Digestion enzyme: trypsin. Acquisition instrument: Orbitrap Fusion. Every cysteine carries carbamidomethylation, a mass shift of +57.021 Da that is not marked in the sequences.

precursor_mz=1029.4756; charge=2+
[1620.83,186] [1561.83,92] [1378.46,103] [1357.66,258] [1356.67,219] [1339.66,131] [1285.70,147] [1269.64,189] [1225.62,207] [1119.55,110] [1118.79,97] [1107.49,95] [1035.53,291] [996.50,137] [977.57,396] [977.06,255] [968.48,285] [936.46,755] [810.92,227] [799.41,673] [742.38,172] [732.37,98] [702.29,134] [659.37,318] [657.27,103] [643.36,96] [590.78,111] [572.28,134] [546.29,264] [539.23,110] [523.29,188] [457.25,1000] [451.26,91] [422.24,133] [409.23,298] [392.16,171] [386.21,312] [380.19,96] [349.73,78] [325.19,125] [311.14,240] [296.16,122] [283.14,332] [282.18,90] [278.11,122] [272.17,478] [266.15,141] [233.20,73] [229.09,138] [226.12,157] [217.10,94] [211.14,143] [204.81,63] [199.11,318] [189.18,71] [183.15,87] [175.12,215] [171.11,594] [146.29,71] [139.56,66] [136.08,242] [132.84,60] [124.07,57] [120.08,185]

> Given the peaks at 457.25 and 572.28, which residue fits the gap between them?
Gap: 115.03 | Match: aspartate (D) | Residue mass: 115.03

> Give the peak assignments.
{"F immonium": 120.08, "Y immonium": 136.08, "int(GL)": 171.11, "y1": 175.12, "int(NN)": 229.09, "int(YN)": 278.11, "a2": 283.14, "b2": 311.14, "y3": 386.21, "int(YNN)": 392.16, "y4": 457.25, "b4": 539.23, "y5": 572.28, "b5": 702.29, "y7": 742.38, "y8": 799.41, "y9": 936.46, "y10": 1035.53, "y12": 1269.64, "y13": 1356.67}

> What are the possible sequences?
{"FYNNYSSFVHGGLDAPNR": "very high"}

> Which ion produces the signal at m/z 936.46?
Peak m/z 936.46 -> y9: the last 9 residues (HGGLDAPNR), charge 1+.